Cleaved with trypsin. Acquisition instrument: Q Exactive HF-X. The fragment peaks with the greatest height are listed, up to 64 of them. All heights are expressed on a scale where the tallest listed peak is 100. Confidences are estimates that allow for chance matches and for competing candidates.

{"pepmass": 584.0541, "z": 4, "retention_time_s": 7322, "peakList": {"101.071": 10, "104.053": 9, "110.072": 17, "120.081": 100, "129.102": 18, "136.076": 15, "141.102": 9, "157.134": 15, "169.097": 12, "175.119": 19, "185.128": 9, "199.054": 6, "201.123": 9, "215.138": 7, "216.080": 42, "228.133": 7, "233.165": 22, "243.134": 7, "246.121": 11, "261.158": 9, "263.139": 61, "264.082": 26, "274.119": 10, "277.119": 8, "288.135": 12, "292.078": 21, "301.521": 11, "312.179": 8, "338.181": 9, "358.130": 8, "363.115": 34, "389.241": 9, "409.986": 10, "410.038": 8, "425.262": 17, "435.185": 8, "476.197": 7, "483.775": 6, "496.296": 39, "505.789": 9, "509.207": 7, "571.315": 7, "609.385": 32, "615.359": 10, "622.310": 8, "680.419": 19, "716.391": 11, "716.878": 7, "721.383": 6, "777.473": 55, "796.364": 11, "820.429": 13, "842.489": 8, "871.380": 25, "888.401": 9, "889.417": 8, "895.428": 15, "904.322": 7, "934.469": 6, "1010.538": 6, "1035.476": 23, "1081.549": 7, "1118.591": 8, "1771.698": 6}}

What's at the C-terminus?
Arginine (R).

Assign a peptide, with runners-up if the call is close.
C(+57.02)MALAQLLHEQNFPAIAIHR, very high

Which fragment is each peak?
- 101.071: immonium Q
- 104.053: immonium M
- 110.072: immonium H
- 120.081: immonium F
- 141.102: int. PA-CO
- 157.134: int. AL-CO
- 169.097: int. PA
- 175.119: y_1
- 185.128: int. AL
- 264.082: a_2
- 292.078: b_2
- 312.179: y_2
- 363.115: b_3
- 389.241: y_7(2+)
- 425.262: y_3
- 476.197: b_4
- 496.296: y_4
- 509.207: int. HEQN
- 609.385: y_5
- 680.419: y_6
- 716.878: y_12(2+)
- 777.473: y_7